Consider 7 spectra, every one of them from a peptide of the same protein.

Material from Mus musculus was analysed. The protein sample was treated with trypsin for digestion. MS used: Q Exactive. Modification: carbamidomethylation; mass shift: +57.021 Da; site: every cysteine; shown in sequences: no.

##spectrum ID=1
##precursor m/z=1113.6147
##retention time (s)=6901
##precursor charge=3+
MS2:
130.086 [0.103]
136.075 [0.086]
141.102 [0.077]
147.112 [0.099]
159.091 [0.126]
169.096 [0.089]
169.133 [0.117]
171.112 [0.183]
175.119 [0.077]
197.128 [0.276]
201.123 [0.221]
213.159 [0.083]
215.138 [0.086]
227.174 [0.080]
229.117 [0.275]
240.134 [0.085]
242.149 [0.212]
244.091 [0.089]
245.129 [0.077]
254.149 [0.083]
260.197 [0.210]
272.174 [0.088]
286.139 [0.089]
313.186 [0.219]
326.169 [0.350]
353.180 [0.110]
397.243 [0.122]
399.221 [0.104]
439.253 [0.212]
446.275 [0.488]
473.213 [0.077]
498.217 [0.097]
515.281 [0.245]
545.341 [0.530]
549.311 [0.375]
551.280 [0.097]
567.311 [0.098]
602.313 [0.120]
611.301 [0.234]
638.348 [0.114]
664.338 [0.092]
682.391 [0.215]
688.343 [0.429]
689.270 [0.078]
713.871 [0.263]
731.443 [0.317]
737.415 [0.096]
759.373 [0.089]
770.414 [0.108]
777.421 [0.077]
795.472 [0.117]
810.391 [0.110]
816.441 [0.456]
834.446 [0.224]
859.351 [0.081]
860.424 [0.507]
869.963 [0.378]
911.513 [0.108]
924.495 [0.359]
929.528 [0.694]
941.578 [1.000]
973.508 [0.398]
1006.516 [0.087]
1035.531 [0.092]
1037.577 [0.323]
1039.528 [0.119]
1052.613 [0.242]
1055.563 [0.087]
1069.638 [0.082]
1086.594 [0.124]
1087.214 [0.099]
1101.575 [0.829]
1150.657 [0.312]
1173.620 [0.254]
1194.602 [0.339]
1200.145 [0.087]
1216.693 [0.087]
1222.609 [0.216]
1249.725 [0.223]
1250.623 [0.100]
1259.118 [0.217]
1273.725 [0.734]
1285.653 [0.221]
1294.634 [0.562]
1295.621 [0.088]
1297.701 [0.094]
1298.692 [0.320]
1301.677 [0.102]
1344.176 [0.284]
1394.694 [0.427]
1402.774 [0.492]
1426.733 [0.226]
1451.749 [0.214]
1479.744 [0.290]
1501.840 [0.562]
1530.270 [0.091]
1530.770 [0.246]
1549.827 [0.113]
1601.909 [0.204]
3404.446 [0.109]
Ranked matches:
  KLSDASTLIGDPVELQAVVEGFQPISVVWLK | firm
Explained peaks: 130.086 (y1-NH3), 147.112 (y1), 159.091 (immonium W), 169.133 (int(PV-CO)), 171.112 (int(IG)), 197.128 (int(PV)), 201.123 (int(LS)), 215.138 (int(TL)), 227.174 (int(LI)), 229.117 (int(VE)), 242.149 (int(LQ)), 260.197 (y2), 286.139 (int(IGD)), 313.186 (int(LQA)), 326.169 (int(PVE)), 397.243 (int(PISV)), 399.221 (int(LIGD)), 439.253 (int(PVEL)), 446.275 (y3), 515.281 (b5), 545.341 (y4), 567.311 (int(PVELQ)), 602.313 (b6), 638.348 (int(PVELQA)), 682.391 (int(PISVVW)), 713.871 (b14++), 731.443 (y6), 770.414 (b15++), 816.441 (b8), 834.446 (b16++), 869.963 (b17++), 911.513 (b9-H2O), 929.528 (b9), 941.578 (y8), 1052.613 (y9-NH3), 1069.638 (y9), 1101.575 (b11), 1273.725 (y11), 1297.701 (b13), 1402.774 (y12), 1426.733 (b14), 1501.840 (y13)

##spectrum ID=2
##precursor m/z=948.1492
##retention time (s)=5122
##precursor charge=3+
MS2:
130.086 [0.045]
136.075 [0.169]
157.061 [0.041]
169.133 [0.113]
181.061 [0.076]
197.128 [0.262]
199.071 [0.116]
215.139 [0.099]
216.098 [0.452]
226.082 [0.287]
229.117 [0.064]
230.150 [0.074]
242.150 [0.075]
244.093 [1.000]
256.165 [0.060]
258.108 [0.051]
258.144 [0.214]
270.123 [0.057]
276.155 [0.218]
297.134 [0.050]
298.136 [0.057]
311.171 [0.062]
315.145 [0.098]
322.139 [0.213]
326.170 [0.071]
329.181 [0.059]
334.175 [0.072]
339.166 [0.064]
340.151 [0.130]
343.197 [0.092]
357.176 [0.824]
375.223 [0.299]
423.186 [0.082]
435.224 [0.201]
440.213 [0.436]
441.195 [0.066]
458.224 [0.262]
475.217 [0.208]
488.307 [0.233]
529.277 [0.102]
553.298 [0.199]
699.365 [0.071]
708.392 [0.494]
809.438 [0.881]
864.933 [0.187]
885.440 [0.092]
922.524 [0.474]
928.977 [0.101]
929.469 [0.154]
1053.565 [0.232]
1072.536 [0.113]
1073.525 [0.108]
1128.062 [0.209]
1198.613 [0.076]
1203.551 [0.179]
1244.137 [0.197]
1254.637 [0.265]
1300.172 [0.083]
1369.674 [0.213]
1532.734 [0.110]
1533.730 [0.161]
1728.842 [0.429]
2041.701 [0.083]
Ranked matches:
  NEITLQWTKPVYDGGSMITGYIVEK | firm
Explained peaks: 130.086 (y1-NH3), 136.075 (immonium Y), 169.133 (int(PV-CO)), 197.128 (int(PV)), 215.139 (int(IT)), 216.098 (a2), 226.082 (b2-H2O), 229.117 (int(VE)), 230.150 (int(TK)), 242.150 (int(LQ)), 244.093 (b2), 258.144 (y2-H2O), 276.155 (y2), 315.145 (int(QW)), 322.139 (int(TGY)), 329.181 (a3), 334.175 (int(GYI)), 339.166 (b3-H2O), 340.151 (b3-NH3), 343.197 (int(TLQ)), 357.176 (b3), 375.223 (y3), 435.224 (int(ITGY)), 440.213 (b4-H2O), 441.195 (b4-NH3), 458.224 (b4), 475.217 (int(PVYD)), 488.307 (y4), 529.277 (int(TLQW)), 553.298 (b5-H2O), 699.365 (b6), 708.392 (y6), 809.438 (y7), 864.933 (y16++), 885.440 (b7), 922.524 (y8), 928.977 (y17++), 1053.565 (y9), 1072.536 (y19++), 1128.062 (y20-NH3++), 1254.637 (y12), 1300.172 (y23++), 1369.674 (y13), 1532.734 (y14), 1533.730 (y14 iso1), 1728.842 (y16)

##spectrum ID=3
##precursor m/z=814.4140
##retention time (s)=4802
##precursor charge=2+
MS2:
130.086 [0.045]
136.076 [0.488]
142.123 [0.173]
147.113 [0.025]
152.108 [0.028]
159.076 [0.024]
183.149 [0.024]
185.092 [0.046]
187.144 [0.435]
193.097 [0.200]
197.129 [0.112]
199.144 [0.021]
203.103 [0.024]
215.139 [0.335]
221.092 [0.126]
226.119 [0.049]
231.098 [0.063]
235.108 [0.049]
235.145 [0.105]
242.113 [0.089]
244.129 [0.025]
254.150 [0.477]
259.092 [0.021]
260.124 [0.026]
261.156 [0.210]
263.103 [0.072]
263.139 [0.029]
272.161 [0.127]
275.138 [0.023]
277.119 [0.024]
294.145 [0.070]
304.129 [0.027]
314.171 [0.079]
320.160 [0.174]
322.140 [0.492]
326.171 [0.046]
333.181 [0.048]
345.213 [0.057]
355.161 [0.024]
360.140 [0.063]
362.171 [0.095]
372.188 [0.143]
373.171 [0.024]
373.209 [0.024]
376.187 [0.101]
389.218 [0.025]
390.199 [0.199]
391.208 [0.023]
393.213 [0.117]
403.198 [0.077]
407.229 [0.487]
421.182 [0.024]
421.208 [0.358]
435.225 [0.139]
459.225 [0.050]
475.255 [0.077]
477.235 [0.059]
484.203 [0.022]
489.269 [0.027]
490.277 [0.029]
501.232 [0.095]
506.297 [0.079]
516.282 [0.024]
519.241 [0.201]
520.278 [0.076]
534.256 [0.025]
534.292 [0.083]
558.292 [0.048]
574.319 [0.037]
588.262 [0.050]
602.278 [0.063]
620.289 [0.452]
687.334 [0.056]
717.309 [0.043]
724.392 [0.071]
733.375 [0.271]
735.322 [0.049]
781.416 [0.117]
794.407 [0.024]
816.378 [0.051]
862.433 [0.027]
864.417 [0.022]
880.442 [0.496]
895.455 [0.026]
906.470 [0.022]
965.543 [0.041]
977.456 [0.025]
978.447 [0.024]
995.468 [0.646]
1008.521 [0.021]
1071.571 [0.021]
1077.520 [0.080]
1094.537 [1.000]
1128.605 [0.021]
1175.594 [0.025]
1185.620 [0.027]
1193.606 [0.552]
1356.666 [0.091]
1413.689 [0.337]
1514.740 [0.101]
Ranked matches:
  ITGYVVDFLTEENK | firm
Explained peaks: 130.086 (y1-NH3), 136.076 (immonium Y), 147.113 (y1), 159.076 (int(TG)), 187.144 (a2), 193.097 (int(GY-CO)), 197.129 (b2-H2O), 199.144 (int(VV)), 203.103 (int(TE-CO)), 215.139 (b2), 221.092 (int(GY)), 231.098 (int(TE)), 235.108 (int(DF-CO)), 235.145 (int(YV-CO)), 244.129 (y2-NH3), 254.150 (b3-H2O), 259.092 (int(EE)), 261.156 (y2), 263.103 (int(DF)), 263.139 (int(YV)), 272.161 (b3), 304.129 (int(TGY-H2O)), 314.171 (int(VVD)), 320.160 (int(GYV)), 322.140 (int(TGY)), 360.140 (int(TEE)), 362.171 (int(VDF)), 372.188 (y3-H2O), 373.171 (y3-NH3), 376.187 (int(DFL)), 390.199 (y3), 407.229 (a4), 421.208 (int(TGYV)), 435.225 (b4), 475.255 (int(VDFL)), 477.235 (int(YVVD)), 501.232 (y4-H2O), 506.297 (a5), 516.282 (b5-H2O), 519.241 (y4), 534.292 (b5), 602.278 (y5-H2O), 620.289 (y5), 733.375 (y6), 862.433 (y7-H2O), 880.442 (y7), 895.455 (b8), 977.456 (y8-H2O), 978.447 (y8-NH3), 995.468 (y8), 1077.520 (y9-NH3), 1094.537 (y9), 1175.594 (y10-H2O), 1193.606 (y10), 1356.666 (y11), 1413.689 (y12), 1514.740 (y13)

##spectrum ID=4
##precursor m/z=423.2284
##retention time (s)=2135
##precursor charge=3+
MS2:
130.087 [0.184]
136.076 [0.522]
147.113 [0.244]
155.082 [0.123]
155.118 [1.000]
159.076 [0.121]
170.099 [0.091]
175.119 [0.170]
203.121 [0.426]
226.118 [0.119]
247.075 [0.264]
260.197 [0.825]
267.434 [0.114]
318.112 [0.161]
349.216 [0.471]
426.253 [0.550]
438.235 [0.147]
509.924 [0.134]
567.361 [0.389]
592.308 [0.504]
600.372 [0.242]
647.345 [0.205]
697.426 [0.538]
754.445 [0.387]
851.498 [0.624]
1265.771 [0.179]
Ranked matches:
  VMDAPGPPKDLK | firm
Explained peaks: 130.087 (y1-NH3), 147.113 (y1), 155.082 (int(PG)), 203.121 (a2), 226.118 (int(APG)), 247.075 (int(MD)), 260.197 (y2), 318.112 (int(MDA)), 349.216 (y6++), 426.253 (y8++), 438.235 (int(PPKD)), 592.308 (int(PGPPKD)), 600.372 (y5), 697.426 (y6), 754.445 (y7), 851.498 (y8)

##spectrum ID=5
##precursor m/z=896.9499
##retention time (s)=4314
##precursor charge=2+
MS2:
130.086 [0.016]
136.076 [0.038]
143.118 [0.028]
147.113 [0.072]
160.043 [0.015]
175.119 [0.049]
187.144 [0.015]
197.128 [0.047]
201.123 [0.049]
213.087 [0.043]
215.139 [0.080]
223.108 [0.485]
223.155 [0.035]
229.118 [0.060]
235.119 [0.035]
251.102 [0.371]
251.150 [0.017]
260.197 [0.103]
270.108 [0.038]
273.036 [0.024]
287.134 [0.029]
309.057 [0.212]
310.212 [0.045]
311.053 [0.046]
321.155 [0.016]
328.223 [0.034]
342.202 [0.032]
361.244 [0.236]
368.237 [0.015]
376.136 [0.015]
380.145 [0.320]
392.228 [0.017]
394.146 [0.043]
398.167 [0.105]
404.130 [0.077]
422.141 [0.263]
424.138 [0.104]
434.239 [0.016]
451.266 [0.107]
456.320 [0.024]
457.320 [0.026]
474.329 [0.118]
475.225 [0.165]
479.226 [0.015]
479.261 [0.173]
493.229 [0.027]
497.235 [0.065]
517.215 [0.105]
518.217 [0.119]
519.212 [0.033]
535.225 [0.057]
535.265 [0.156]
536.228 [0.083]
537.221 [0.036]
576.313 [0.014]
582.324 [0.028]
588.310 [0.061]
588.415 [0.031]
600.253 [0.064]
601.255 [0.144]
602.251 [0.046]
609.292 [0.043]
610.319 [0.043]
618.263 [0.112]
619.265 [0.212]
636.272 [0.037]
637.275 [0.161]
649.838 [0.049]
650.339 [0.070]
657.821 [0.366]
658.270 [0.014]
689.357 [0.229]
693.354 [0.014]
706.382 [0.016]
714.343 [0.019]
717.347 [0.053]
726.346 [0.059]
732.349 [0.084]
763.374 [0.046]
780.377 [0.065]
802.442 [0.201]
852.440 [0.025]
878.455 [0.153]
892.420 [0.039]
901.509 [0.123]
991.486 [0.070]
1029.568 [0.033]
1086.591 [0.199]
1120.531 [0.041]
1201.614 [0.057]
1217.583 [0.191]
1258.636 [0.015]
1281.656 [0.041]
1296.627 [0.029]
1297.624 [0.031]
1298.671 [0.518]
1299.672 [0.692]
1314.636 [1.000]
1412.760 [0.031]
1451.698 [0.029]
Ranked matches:
  DILHPPEVELDVTCR | firm
Explained peaks: 175.119 (y1), 201.123 (a2), 229.118 (b2), 342.202 (b3), 451.266 (a4), 479.261 (b4), 535.265 (y4), 576.313 (b5), 609.292 (y10++), 657.821 (y11++), 717.347 (y12-H2O++), 726.346 (y12++), 763.374 (y6), 892.420 (y7), 991.486 (y8), 1120.531 (y9), 1217.583 (y10), 1258.636 (b11), 1296.627 (y11-H2O), 1297.624 (y11-H2O iso1), 1314.636 (y11), 1451.698 (y12)

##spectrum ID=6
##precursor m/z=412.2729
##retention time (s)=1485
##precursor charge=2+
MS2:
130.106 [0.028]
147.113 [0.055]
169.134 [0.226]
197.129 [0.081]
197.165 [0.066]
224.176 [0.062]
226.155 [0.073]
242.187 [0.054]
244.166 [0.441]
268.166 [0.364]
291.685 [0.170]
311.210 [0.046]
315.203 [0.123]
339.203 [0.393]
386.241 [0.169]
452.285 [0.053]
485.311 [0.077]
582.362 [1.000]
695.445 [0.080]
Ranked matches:
  KLPVAAPK | firm
Explained peaks: 147.113 (y1), 169.134 (int(PV-CO)), 197.129 (int(PV)), 224.176 (b2-H2O), 226.155 (y2-H2O), 242.187 (b2), 244.166 (y2), 268.166 (int(PVA)), 291.685 (y6++), 315.203 (y3), 339.203 (int(PVAA)), 386.241 (y4), 485.311 (y5), 582.362 (y6), 695.445 (y7)

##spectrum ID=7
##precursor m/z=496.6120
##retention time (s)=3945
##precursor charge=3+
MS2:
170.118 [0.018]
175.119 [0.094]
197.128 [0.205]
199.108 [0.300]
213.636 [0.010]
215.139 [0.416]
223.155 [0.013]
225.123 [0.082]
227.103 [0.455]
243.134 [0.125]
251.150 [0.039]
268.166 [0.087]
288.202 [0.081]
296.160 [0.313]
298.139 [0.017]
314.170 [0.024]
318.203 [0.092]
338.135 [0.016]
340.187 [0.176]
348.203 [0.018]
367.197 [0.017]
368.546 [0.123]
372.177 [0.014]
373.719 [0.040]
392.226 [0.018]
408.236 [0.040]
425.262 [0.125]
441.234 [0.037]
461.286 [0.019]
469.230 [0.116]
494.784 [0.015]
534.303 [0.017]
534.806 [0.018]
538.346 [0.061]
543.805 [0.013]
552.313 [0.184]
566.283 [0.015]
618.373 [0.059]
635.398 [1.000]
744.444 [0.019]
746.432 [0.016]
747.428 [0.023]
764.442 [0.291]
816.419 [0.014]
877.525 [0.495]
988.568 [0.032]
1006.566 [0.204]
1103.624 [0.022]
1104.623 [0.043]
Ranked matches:
  EIAAPELEPLHLR | firm
Explained peaks: 175.119 (y1), 199.108 (int(PE-CO)), 215.139 (a2), 223.155 (int(LH-CO)), 225.123 (b2-H2O), 227.103 (int(PE)), 243.134 (b2), 251.150 (int(LH)), 288.202 (y2), 296.160 (b3-H2O), 298.139 (int(APE)), 314.170 (b3), 318.203 (y5++), 340.187 (int(PEL)), 348.203 (int(PLH)), 367.197 (b4-H2O), 372.177 (int(ELE)), 373.719 (y6-H2O++), 392.226 (y10+++), 408.236 (y3-NH3), 425.262 (y3), 461.286 (int(PLHL)), 469.230 (int(PELE)), 494.784 (y8-H2O++), 538.346 (y4), 543.805 (y9-NH3++), 552.313 (y9++), 566.283 (int(PELEP)), 618.373 (y5-NH3), 635.398 (y5), 746.432 (y6-H2O), 764.442 (y6), 877.525 (y7), 1006.566 (y8), 1103.624 (y9)

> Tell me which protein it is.
Titin (Ttn, A2ASS6).